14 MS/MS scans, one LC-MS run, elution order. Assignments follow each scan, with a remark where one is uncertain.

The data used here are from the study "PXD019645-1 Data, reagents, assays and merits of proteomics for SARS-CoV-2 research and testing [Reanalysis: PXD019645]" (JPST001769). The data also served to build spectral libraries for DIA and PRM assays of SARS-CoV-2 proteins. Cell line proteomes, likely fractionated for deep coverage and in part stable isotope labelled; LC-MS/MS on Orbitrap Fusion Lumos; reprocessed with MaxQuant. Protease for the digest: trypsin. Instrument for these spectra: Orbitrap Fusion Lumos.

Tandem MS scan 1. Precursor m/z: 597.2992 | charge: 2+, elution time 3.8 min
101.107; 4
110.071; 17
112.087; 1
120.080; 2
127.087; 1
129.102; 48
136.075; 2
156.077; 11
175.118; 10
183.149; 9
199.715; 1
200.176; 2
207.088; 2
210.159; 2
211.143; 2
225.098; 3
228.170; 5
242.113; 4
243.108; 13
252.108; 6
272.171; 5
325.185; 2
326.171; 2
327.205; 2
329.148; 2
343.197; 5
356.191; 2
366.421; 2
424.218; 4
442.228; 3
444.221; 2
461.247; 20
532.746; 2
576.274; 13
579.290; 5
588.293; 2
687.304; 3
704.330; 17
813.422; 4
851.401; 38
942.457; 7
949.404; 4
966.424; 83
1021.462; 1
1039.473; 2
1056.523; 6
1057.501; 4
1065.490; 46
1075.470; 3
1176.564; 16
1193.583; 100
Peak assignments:
  175.118 y1
  461.247 y4
  576.274 y5
  704.330 y6
  851.401 y7
  966.424 y8
  1065.490 y9
  228.170 b2
  343.197 b3
  444.221 y4-NH3
  687.304 y6-NH3
  949.404 y8-NH3
  210.159 b2-H2O
  211.143 b2-NH3
  325.185 b3-H2O
  326.171 b3-NH3
  101.107 a1
  200.176 a2
  588.293 precursor-H2O^2
  1193.583 precursor
  112.087 Imm-R-NH3
  120.080 Imm-F
Best hit: KVDFQDTNAR (confident)
Chemical formula: C50H80N16O18; Theoretical neutral mass: 1192.5836 Da; Intensity explained: 66%; Cleavages seen: 7 of 9; Order not fixed by the main ion series: T7-A9

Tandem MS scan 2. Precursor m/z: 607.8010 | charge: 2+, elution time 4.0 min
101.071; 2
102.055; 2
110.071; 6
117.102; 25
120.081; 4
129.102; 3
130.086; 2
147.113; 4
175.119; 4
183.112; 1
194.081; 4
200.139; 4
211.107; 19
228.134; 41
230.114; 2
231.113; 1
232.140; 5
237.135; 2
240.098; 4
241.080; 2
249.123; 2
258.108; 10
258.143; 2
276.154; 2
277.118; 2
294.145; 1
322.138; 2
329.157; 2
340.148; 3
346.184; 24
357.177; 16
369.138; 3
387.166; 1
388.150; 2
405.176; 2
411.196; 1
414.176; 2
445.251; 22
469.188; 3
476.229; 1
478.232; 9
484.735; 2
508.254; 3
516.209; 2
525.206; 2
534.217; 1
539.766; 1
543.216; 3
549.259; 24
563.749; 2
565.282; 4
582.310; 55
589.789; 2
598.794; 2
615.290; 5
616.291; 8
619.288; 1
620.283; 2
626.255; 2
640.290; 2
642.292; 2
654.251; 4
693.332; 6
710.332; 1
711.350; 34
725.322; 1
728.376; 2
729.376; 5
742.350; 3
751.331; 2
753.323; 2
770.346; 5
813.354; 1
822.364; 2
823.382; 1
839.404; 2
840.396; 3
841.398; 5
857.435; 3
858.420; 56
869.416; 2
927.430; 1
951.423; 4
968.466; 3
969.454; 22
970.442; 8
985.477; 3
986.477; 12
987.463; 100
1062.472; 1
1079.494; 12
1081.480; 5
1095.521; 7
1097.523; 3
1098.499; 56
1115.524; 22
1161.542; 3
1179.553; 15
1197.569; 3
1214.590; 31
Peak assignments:
  175.119 y1
  232.140 y2
  346.184 y3
  445.251 y4
  582.310 y5
  711.350 y6
  858.420 y7
  987.463 y8
  1115.524 y9
  228.134 b2
  357.177 b3
  770.346 b6
  869.416 b7
  329.157 y3-NH3
  565.282 y5-NH3
  841.398 y7-NH3
  969.454 y8-H2O
  970.442 y8-NH3
  1098.499 y9-NH3
  549.259 y9-H2O^2
  211.107 b2-NH3
  340.148 b3-NH3
  753.323 b6-NH3
  200.139 a2
  742.350 a6
  598.794 precursor-H2O^2
  1214.590 precursor
  230.114 int QE-CO
  237.135 int HV
  240.098 int QE-H2O
  249.123 int EF-CO
  258.108 int QE
  277.118 int EF
  387.166 int QEF-H2O
  405.176 int QEF
  414.176 int FEH
  534.217 int QEFE
  543.216 int EFEH
  101.071 Imm-Q
  102.055 Imm-E
  110.071 Imm-H
  120.081 Imm-F
Best hit: VQEFEHVNGR (confident)
Chemical formula: C52H79N17O17; Theoretical neutral mass: 1213.5840 Da; Intensity explained: 74%; Cleavages seen: 9 of 9; Order not fixed by the main ion series: none

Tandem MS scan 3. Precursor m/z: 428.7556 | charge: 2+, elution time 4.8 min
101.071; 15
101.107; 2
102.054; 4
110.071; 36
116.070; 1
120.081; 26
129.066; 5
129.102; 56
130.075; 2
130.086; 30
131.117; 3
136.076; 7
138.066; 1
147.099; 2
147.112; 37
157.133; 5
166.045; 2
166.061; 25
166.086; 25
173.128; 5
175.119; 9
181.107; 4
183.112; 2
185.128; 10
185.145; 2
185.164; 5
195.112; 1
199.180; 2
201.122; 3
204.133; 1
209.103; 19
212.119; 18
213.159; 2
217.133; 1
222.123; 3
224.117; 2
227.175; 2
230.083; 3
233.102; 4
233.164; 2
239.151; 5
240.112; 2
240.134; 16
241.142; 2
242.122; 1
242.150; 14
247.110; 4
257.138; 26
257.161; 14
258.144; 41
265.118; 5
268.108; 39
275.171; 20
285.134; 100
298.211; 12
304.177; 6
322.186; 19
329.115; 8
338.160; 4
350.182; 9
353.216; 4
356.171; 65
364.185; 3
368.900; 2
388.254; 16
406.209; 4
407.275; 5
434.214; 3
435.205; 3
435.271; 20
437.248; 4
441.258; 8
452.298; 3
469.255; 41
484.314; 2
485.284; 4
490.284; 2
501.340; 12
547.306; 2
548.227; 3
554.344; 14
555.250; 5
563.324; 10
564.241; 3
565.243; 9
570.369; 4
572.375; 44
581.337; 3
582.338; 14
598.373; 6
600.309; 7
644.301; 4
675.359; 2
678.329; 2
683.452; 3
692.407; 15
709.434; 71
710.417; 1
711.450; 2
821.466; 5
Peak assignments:
  147.112 y1
  275.171 y2
  388.254 y3
  501.340 y4
  572.375 y5
  709.434 y6
  285.134 b2
  356.171 b3
  469.255 b4
  582.338 b5
  129.102 y1-H2O
  130.086 y1-NH3
  257.161 y2-H2O
  258.144 y2-NH3
  484.314 y4-NH3
  692.407 y6-NH3
  338.160 b3-H2O
  257.138 a2
  441.258 a4
  554.344 a5
  157.133 int AL-CO
  181.107 int HA-CO
  185.128 int AL
  199.180 int LI-CO
  209.103 int HA
  227.175 int LI
  242.150 int IQ
  298.211 int ALI
  322.186 int HAL
  435.271 int HALI
  101.071 Imm-Q
  101.107 Imm-K
  110.071 Imm-H
  120.081 Imm-F
Best hit: FHALIQK (confident)
Chemical formula: C41H65N11O9; Theoretical neutral mass: 855.4967 Da; Intensity explained: 70%; Cleavages seen: 6 of 6; Order not fixed by the main ion series: none

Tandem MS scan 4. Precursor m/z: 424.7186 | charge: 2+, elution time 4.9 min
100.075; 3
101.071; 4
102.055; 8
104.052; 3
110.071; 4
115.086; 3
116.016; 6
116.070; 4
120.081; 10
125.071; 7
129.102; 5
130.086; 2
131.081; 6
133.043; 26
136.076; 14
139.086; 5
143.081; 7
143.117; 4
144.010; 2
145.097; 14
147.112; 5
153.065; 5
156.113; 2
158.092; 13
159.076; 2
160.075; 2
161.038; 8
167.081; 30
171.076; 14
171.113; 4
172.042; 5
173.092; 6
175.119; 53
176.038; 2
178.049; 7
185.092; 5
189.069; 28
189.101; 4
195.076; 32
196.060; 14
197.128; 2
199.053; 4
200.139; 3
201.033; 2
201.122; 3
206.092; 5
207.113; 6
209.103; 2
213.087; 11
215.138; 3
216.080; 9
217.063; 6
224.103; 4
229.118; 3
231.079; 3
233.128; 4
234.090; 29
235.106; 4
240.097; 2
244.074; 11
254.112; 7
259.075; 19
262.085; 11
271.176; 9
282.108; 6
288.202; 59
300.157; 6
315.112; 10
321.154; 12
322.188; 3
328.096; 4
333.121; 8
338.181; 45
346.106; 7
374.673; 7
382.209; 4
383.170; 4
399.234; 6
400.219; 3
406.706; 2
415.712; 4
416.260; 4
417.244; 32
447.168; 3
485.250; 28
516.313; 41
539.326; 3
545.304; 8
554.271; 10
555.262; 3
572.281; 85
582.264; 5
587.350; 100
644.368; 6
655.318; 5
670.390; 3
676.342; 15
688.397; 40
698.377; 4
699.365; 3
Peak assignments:
  175.119 y1
  288.202 y2
  417.244 y3
  516.313 y4
  587.350 y5
  688.397 y6
  262.085 b2
  333.121 b3
  158.092 y1-NH3
  271.176 y2-NH3
  399.234 y3-H2O
  400.219 y3-NH3
  670.390 y6-H2O
  244.074 b2-H2O
  315.112 b3-H2O
  133.043 a1
  234.090 a2
  415.712 precursor-H2O^2
  143.117 int AV-CO
  145.097 int TA-CO
  171.113 int AV
  173.092 int TA
  201.122 int VE-CO
  229.118 int VE
  300.157 int AVE
  102.055 Imm-E
Best hit: C(+57.02)TAVEIR (confident)
Chemical formula: C34H61N11O12S; Theoretical neutral mass: 847.4222 Da; Intensity explained: 45%; Cleavages seen: 6 of 6; Order not fixed by the main ion series: none

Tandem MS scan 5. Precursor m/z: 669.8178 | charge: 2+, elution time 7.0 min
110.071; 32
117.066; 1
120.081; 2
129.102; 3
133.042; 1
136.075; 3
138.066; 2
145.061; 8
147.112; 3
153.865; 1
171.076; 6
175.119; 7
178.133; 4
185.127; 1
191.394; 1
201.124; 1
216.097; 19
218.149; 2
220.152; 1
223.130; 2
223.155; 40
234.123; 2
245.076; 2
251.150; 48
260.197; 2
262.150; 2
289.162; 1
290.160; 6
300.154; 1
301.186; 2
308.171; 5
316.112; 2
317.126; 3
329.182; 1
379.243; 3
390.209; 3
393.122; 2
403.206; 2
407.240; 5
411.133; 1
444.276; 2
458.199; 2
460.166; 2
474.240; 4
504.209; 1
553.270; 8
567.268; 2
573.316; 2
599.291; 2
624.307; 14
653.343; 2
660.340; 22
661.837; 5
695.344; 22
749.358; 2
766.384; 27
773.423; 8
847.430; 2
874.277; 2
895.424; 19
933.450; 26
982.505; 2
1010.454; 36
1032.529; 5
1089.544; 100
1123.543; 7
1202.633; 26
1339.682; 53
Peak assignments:
  175.119 y1
  262.150 y2
  390.209 y3
  553.270 y4
  624.307 y5
  695.344 y6
  766.384 y7
  895.424 y8
  1010.454 y9
  1123.543 y10
  145.061 b2
  216.097 b3
  329.182 b4
  749.358 y7-NH3
  117.066 a2
  301.186 a4
  300.154 int ALD
  316.112 int DEA
  136.075 Imm-Y
Best hit: SGALDEAAAYQSR (confident)
Chemical formula: C55H87N17O22; Theoretical neutral mass: 1337.6212 Da; Intensity explained: 29%; Cleavages seen: 11 of 12; Order not fixed by the main ion series: S1-G2

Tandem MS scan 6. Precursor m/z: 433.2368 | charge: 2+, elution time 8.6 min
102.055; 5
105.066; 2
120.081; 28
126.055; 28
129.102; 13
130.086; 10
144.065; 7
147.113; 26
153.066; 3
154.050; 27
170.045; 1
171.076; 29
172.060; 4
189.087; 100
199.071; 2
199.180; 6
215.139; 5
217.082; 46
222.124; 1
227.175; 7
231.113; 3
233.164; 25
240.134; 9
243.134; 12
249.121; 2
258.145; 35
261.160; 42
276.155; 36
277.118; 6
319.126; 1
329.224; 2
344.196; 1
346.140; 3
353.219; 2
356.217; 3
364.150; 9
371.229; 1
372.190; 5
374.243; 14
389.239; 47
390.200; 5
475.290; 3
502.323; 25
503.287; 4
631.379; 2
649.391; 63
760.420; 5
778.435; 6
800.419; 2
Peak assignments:
  147.113 y1
  389.239 y3
  502.323 y4
  649.391 y5
  217.082 b2
  364.150 b3
  129.102 y1-H2O
  130.086 y1-NH3
  371.229 y3-H2O
  631.379 y5-H2O
  199.071 b2-H2O
  346.140 b3-H2O
  189.087 a2
  215.139 int LE-CO
  233.164 int FL-CO
  243.134 int LE
  261.160 int FL
  356.217 int LEI
  372.190 int FLE-H2O
  390.200 int FLE
  503.287 int FLEI
  102.055 Imm-E
  120.081 Imm-F
Best hit: TDFLEIK (leaning) / TDFLIEK (doubtful)

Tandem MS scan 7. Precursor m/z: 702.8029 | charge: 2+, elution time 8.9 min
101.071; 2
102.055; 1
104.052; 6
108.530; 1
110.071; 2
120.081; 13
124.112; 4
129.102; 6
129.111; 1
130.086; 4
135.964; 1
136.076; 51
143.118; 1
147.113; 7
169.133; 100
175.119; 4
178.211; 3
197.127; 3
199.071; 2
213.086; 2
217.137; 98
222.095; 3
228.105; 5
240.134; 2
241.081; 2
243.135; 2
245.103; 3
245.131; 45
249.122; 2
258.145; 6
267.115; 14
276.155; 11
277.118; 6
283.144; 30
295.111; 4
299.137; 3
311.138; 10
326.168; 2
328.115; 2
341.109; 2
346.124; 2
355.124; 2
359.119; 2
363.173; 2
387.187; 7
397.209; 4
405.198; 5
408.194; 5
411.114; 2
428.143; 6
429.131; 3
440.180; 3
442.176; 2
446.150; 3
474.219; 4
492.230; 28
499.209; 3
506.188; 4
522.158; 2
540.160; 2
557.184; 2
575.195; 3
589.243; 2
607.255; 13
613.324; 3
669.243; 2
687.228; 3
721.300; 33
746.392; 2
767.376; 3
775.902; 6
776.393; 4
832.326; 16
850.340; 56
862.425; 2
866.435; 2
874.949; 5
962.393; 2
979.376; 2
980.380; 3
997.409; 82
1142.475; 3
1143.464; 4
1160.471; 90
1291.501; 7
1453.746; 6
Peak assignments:
  147.113 y1
  276.155 y2
  405.198 y3
  492.230 y4
  607.255 y5
  721.300 y6
  850.340 y7
  997.409 y8
  499.209 y8^2
  1160.471 y9
  1291.501 y10
  245.131 b2
  408.194 b3
  129.102 y1-H2O
  130.086 y1-NH3
  258.145 y2-H2O
  387.187 y3-H2O
  474.219 y4-H2O
  589.243 y5-H2O
  832.326 y7-H2O
  980.380 y8-NH3
  217.137 a2
  249.122 int FE-CO
  267.115 int MY-CO
  277.118 int FE
  283.144 int YF-CO
  295.111 int MY
  311.138 int YF
  328.115 int SEE-H2O
  341.109 int END-H2O
  346.124 int SEE
  359.119 int END
  440.180 int YFE
  442.176 int MYF
  446.150 int ENDS
  506.188 int FEND
  102.055 Imm-E
  104.052 Imm-M
  120.081 Imm-F
  136.076 Imm-Y
Best hit: LMYFENDSEEK (confident)
Chemical formula: C61H89N13O23S; Theoretical neutral mass: 1403.5915 Da; Intensity explained: 75%; Cleavages seen: 10 of 10; Order not fixed by the main ion series: none

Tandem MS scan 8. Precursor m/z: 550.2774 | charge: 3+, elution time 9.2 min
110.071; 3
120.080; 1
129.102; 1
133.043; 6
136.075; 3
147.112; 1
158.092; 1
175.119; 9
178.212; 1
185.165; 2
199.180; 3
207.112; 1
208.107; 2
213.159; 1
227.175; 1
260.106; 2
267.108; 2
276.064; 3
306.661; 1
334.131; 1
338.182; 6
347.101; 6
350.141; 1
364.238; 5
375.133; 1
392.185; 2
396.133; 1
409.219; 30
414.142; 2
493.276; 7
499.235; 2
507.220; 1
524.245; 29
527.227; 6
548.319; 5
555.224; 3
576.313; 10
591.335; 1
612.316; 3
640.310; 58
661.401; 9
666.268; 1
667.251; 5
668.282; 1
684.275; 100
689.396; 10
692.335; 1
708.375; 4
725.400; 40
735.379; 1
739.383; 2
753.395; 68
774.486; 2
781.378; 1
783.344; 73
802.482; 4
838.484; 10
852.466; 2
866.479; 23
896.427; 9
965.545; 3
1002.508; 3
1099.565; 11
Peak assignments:
  175.119 y1
  338.182 y2
  409.219 y3
  524.245 y4
  684.275 y5
  783.344 y6
  896.427 y7
  227.175 b2
  364.238 b3
  493.276 b4
  640.310 b5
  753.395 b6
  866.479 b7
  965.545 b8
  158.092 y1-NH3
  507.220 y4-NH3
  666.268 y5-H2O
  667.251 y5-NH3
  334.131 y5-NH3^2
  576.313 b5-CH4SO
  689.396 b6-CH4SO
  735.379 b6-H2O
  802.482 b7-CH4SO
  199.180 a2
  612.316 a5
  725.400 a6
  838.484 a7
  185.165 int LV-CO
  213.159 int LV
  260.106 int VC(+57.02)
  267.108 int HE
  276.064 int C(+57.02)D
  347.101 int C(+57.02)DA
  375.133 int VC(+57.02)D
  396.133 int HEM(+15.99)-H2O
  414.142 int HEM(+15.99)
  527.227 int LHEM(+15.99)
  110.071 Imm-H
  133.043 Imm-C(cam)
  136.075 Imm-Y
Best hit: LLHEM(+15.99)ILVC(+57.02)DAYR (confident)
Chemical formula: C72H117N19O21S2; Theoretical neutral mass: 1647.8113 Da; Intensity explained: 90%; Cleavages seen: 11 of 12; Order not fixed by the main ion series: none

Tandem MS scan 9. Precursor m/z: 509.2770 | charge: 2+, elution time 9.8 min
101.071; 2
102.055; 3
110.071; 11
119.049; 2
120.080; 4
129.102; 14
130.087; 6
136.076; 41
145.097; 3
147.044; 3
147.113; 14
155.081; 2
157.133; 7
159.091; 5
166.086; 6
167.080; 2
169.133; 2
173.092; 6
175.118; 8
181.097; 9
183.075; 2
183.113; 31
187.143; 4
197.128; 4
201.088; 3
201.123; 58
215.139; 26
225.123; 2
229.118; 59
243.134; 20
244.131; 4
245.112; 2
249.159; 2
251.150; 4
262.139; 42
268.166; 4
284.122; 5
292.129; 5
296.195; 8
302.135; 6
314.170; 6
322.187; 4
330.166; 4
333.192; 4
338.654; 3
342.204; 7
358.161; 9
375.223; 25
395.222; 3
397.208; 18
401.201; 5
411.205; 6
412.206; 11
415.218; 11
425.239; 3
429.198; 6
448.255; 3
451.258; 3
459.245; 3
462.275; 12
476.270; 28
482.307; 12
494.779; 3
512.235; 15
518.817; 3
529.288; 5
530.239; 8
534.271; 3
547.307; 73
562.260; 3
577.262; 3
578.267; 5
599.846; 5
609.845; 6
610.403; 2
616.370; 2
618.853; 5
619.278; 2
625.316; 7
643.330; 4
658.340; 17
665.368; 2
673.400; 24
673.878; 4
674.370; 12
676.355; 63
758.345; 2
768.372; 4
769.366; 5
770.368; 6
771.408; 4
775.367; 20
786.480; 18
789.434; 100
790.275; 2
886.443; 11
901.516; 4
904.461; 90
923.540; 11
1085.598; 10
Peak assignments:
  147.113 y1
  262.139 y2
  375.223 y3
  476.270 y4
  547.307 y5
  676.355 y6
  789.434 y7
  395.222 y7^2
  904.461 y8
  229.118 b2
  342.204 b3
  643.330 b6
  129.102 y1-H2O
  130.087 y1-NH3
  244.131 y2-H2O
  245.112 y2-NH3
  459.245 y4-NH3
  658.340 y6-H2O
  330.166 y6-NH3^2
  886.443 y8-H2O
  625.316 b6-H2O
  201.123 a2
  145.097 int AT-CO
  155.081 int AT-H2O
  173.092 int AT
  183.075 int EA-H2O
  187.143 int TI-CO
  197.128 int TI-H2O
  201.088 int EA
  215.139 int TI
  225.123 int LE-H2O
  243.134 int LE
  284.122 int EAT-H2O
  302.135 int EAT
  314.170 int LEA
  358.161 int DLE
  401.201 int ATID
  415.218 int LEAT
  429.198 int DLEA
  102.055 Imm-E
Best hit: LDLEATIDK (confident)
Chemical formula: C44H76N10O17; Theoretical neutral mass: 1016.5390 Da; Intensity explained: 64%; Cleavages seen: 8 of 8; Order not fixed by the main ion series: none

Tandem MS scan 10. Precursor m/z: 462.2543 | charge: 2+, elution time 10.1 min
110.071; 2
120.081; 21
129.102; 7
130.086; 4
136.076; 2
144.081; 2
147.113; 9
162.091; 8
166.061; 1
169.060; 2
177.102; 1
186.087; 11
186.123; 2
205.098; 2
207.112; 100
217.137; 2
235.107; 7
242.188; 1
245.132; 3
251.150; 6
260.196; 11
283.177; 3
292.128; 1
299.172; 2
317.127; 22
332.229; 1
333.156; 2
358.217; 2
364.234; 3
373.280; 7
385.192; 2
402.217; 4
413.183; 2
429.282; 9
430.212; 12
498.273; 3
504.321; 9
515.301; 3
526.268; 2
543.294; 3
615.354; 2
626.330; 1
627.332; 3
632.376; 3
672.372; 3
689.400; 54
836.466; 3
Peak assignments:
  147.113 y1
  260.196 y2
  373.280 y3
  504.321 y4
  632.376 y5
  689.400 y6
  836.466 y7
  235.107 b2
  292.128 b3
  129.102 y1-H2O
  130.086 y1-NH3
  242.188 y2-H2O
  615.354 y5-NH3
  672.372 y6-NH3
  207.112 a2
  177.102 int FG-CO
  186.087 int GQ
  205.098 int FG
  217.137 int ML-CO
  245.132 int ML
  317.127 int GQM
  333.156 int FGQ
  358.217 int MLL
  430.212 int GQML
  120.081 Imm-F
Best hit: SFGQMLLK (confident)
Chemical formula: C42H70N10O11S; Theoretical neutral mass: 922.4946 Da; Intensity explained: 82%; Cleavages seen: 7 of 7; Order not fixed by the main ion series: none

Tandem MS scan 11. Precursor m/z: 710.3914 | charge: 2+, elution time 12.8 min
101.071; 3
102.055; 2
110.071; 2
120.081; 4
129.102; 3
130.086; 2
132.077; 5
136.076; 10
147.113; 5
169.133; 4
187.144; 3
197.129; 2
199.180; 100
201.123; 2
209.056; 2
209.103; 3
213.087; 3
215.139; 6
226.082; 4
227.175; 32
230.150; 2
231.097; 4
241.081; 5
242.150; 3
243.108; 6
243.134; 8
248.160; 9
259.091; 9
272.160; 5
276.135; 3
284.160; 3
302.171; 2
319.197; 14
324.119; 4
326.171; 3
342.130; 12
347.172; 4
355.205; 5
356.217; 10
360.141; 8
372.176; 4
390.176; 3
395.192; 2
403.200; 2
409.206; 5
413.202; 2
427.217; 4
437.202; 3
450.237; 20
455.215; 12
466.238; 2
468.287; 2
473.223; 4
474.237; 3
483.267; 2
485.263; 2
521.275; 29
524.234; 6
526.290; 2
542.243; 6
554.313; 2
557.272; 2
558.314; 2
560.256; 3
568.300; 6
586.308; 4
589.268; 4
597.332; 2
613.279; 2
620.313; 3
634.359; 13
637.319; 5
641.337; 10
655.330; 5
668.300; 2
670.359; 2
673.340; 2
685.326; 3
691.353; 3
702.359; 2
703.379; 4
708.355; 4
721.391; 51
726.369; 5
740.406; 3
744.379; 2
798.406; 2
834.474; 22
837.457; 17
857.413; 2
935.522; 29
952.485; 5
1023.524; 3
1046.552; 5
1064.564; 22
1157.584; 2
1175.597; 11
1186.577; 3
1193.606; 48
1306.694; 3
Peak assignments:
  147.113 y1
  248.160 y2
  319.197 y3
  450.237 y4
  521.275 y5
  634.359 y6
  721.391 y7
  834.474 y8
  935.522 y9
  1064.564 y10
  1193.606 y11
  1306.694 y12
  227.175 b2
  356.217 b3
  485.263 b4
  586.308 b5
  129.102 y1-H2O
  130.086 y1-NH3
  230.150 y2-H2O
  302.171 y3-NH3
  703.379 y7-H2O
  1046.552 y10-H2O
  1175.597 y11-H2O
  568.300 b5-H2O
  199.180 a2
  558.314 a5
  187.144 int TI-CO
  197.129 int TI-H2O
  201.123 int IS
  213.087 int ET-H2O
  215.139 int TI
  231.097 int ET
  241.081 int EE-H2O
  243.134 int IE
  259.091 int EE
  272.160 int SIA
  342.130 int EET-H2O
  360.141 int EET
  372.176 int IEE
  403.200 int SIAM
  473.223 int IEET
  102.055 Imm-E
Best hit: LIEETISIAMATK (confident)
Chemical formula: C62H110N14O21S; Theoretical neutral mass: 1418.7691 Da; Intensity explained: 71%; Cleavages seen: 12 of 12; Order not fixed by the main ion series: none

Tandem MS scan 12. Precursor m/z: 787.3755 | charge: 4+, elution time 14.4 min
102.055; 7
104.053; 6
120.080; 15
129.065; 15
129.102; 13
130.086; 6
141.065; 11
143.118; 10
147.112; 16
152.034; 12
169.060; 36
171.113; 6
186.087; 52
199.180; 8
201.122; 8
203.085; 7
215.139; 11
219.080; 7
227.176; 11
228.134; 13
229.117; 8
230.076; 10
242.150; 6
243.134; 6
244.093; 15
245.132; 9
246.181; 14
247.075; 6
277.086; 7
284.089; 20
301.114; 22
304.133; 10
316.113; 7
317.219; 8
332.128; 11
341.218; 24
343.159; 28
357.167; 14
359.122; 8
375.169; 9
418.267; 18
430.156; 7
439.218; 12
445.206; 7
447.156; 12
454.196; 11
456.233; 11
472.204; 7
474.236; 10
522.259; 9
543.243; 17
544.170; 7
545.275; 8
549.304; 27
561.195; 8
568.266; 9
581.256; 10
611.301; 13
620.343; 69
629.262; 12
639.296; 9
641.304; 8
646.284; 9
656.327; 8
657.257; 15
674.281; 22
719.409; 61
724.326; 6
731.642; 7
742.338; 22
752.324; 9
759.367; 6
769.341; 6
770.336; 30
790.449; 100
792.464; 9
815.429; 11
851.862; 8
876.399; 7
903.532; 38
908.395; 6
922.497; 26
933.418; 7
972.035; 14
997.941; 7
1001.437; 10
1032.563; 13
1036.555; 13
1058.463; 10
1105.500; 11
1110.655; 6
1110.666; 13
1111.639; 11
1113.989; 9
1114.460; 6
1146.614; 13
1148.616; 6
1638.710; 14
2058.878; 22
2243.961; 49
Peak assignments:
  147.112 y1
  246.181 y2
  317.219 y3
  418.267 y4
  549.304 y5
  620.343 y6
  719.409 y7
  790.449 y8
  903.532 y9
  1032.563 y10
  1146.614 y11
  186.087 b2
  301.114 b3
  561.195 b5
  2243.961 b19
  129.102 y1-H2O
  130.086 y1-NH3
  201.122 y4-NH3^2
  169.060 b2-NH3
  284.089 b3-NH3
  544.170 b5-NH3
  143.118 int AV-CO
  171.113 int AV
  203.085 int AM
  215.139 int LE-CO
  219.080 int DM-CO
  228.134 int IN
  242.150 int AVA
  243.134 int LE
  244.093 int QD
  247.075 int DM
  277.086 int EM(+15.99)
  304.133 int AMT
  375.169 int M(+15.99)IN
  102.055 Imm-E
  104.053 Imm-M
Best hit: GQDMETEAHQNKLEEM(+15.99)INELAVAMTAVK (fairly confident)
Chemical formula: C130H216N36O48S3; Theoretical neutral mass: 3145.4730 Da; Intensity explained: 50%; Cleavages seen: 14 of 27; Order not fixed by the main ion series: G1-Q2, M4-E5, T6-I17

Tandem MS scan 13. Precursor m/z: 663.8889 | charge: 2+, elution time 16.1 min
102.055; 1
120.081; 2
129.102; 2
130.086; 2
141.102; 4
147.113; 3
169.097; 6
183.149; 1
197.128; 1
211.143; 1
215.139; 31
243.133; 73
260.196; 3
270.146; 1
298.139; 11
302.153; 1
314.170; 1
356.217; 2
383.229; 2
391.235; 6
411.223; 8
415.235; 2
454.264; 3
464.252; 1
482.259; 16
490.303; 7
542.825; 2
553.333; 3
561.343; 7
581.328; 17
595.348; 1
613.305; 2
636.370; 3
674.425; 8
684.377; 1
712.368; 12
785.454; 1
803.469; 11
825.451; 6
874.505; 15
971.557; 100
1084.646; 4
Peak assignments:
  147.113 y1
  260.196 y2
  391.235 y3
  490.303 y4
  561.343 y5
  674.425 y6
  803.469 y7
  874.505 y8
  971.557 y9
  1084.646 y10
  542.825 y10^2
  243.133 b2
  356.217 b3
  129.102 y1-H2O
  130.086 y1-NH3
  785.454 y7-H2O
  215.139 a2
  141.102 int PA-CO
  169.097 int PA
  183.149 int IP-CO
  211.143 int IP
  298.139 int PAE
  302.153 int AVM
  314.170 int AEL
  411.223 int EIPA
  415.235 int LAVM
  482.259 int PAELA
  581.328 int PAELAV
  102.055 Imm-E
Best hit: LEIPAELAVMLK (confident)
Chemical formula: C61H107N13O17S; Theoretical neutral mass: 1325.7629 Da; Intensity explained: 90%; Cleavages seen: 10 of 11; Order not fixed by the main ion series: L1-E2

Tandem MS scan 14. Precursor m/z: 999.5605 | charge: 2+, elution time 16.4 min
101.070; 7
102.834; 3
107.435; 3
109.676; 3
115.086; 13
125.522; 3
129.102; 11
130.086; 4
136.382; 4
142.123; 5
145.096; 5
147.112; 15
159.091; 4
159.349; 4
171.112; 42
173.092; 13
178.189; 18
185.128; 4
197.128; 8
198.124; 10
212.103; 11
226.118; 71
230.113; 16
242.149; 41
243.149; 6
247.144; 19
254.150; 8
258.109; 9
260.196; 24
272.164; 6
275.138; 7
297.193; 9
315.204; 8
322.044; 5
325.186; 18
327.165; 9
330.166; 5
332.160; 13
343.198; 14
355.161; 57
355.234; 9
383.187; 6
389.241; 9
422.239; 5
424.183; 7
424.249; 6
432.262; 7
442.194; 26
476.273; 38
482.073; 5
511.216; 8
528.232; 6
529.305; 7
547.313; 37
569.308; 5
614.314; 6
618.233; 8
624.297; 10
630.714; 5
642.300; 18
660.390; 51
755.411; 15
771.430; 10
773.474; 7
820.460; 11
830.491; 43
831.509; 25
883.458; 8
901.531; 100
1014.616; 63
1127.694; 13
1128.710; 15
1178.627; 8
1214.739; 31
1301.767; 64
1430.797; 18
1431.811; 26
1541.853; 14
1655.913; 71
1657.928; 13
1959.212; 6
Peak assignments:
  147.112 y1
  260.196 y2
  389.241 y3
  476.273 y4
  547.313 y5
  660.390 y6
  773.474 y7
  830.491 y8
  901.531 y9
  1014.616 y10
  1127.694 y11
  1214.739 y12
  1301.767 y13
  1430.797 y14
  1655.913 y16
  171.112 b2
  242.149 b3
  343.198 b4
  129.102 y1-H2O
  130.086 y1-NH3
  529.305 y5-H2O
  1541.853 y15-NH3
  771.430 y15-NH3^2
  325.186 b4-H2O
  422.239 b5-H2O
  315.204 a4
  145.096 int AT-CO
  173.092 int AT
  185.128 int LA
  198.124 int PQ-CO
  212.103 int GAT-H2O
  226.118 int PQ
  230.113 int GAT
  258.109 int QE
  327.165 int TPQ
  330.166 int SEL
  355.161 int PQE
  355.234 int LLAG
  442.194 int PQES
  101.070 Imm-Q
  1431.811 y14 13C
Best hit: LGATPQESSLLAGILASELK (confident)
Chemical formula: C88H152N22O30; Theoretical neutral mass: 1997.1045 Da; Intensity explained: 75%; Cleavages seen: 17 of 19; Order not fixed by the main ion series: L1-G2, P5-Q6